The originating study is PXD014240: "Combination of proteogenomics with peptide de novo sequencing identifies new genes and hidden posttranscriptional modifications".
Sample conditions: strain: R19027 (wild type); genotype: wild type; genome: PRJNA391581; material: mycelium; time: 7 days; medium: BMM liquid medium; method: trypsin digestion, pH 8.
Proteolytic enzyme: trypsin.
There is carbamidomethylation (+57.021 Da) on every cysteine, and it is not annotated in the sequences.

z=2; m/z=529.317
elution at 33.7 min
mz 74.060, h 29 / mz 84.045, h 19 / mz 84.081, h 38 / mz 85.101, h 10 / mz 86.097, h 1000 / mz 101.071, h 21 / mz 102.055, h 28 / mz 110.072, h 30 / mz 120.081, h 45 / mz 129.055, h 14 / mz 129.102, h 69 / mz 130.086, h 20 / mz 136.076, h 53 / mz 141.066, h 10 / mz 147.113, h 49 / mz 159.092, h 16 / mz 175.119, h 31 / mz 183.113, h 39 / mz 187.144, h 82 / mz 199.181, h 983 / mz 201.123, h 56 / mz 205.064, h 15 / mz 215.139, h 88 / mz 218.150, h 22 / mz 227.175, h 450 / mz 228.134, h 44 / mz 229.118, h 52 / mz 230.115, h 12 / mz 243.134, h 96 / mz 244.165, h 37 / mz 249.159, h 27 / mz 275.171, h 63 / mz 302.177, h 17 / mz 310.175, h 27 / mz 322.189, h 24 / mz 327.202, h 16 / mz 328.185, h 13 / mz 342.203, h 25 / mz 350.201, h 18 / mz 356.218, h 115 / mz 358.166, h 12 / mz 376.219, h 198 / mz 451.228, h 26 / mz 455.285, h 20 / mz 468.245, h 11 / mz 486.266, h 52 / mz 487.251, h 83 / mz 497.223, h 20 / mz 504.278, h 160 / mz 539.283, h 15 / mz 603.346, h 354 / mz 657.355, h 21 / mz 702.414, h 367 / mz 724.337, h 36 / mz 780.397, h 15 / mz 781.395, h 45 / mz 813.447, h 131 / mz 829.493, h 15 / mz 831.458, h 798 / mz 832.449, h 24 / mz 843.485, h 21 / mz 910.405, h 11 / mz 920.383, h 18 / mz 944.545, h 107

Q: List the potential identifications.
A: LLEVVQTGAK
Confidence: 0.99

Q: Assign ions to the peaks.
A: 74.060 imm T; 84.045 imm E-H2O; 84.081 imm K-NH3; 86.097 imm L/I; 101.071 imm Q; 102.055 imm E; 129.102 y(1)-H2O; 130.086 y(1)-NH3; 147.113 y(1); 199.181 a(2); 201.123 y(2)-NH3; 215.139 internal LE-CO; 218.150 y(2); 227.175 b(2); 228.134 internal VQ; 229.118 internal EV; 230.115 internal QT; 243.134 internal LE; 275.171 y(3); 302.177 y(6)²⁺; 310.175 internal EVV-H2O; 327.202 internal VVQ; 328.185 internal EVV; 342.203 internal LEV; 356.218 b(3); 376.219 y(4); 455.285 b(4); 486.266 y(5)-H2O; 487.251 y(5)-NH3; 504.278 y(5); 603.346 y(6); 702.414 y(7); 813.447 y(8)-H2O; 831.458 y(8); 944.545 y(9)

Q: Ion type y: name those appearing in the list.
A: y1, y2, y3, y4, y5, y6, y7, y8 and y9.

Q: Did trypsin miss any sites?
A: Missed sites: 0.

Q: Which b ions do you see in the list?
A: b2, b3 and b4.

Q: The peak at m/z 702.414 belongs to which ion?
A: The peak at m/z 702.414 comes from y(7), that is, the last 7 residues (VVQTGAK), charge 1+.